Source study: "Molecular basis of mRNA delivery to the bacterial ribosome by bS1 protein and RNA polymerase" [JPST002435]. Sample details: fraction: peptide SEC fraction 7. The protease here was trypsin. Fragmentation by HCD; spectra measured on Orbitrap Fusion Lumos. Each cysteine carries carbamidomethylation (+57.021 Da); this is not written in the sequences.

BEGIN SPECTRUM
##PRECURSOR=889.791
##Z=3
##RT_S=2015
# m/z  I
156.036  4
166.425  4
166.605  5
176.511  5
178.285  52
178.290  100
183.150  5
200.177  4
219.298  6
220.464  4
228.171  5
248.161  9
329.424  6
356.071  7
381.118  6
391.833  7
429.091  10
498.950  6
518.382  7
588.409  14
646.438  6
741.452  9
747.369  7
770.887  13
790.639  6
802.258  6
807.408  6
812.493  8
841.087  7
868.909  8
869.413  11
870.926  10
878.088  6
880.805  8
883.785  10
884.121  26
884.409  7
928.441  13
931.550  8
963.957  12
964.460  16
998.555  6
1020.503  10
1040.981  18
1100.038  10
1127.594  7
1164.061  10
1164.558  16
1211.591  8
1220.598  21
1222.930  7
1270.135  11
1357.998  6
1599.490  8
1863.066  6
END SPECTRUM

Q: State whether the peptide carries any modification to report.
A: Yes, the peptide has deamidation on N9.

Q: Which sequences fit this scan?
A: KVLESAIAN(deam)AEHNDGADIDDLKVTK
Assignment confidence: 99%
Competing matches: none close

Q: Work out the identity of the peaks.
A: 200.177 a2; 228.171 b2; 248.161 y2; 588.409 y5; 741.452 b7; 747.369 b14 2+; 770.887 y14 2+; 812.493 b8; 868.909 b17 2+; 869.413 b17 2+ isotope; 870.926 y16 2+; 883.785 precursor-H2O 3+; 884.121 precursor-NH3 3+; 928.441 y17 2+; 931.550 y8; 963.957 y18 2+; 964.460 y18 2+ isotope; 998.555 b10; 1020.503 y19 2+; 1127.594 b11; 1164.061 y22 2+; 1164.558 y22 2+ isotope; 1211.591 y23-H2O 2+; 1220.598 y23 2+; 1270.135 y24 2+

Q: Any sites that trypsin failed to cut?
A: Missed sites: 2, after K1 and K22.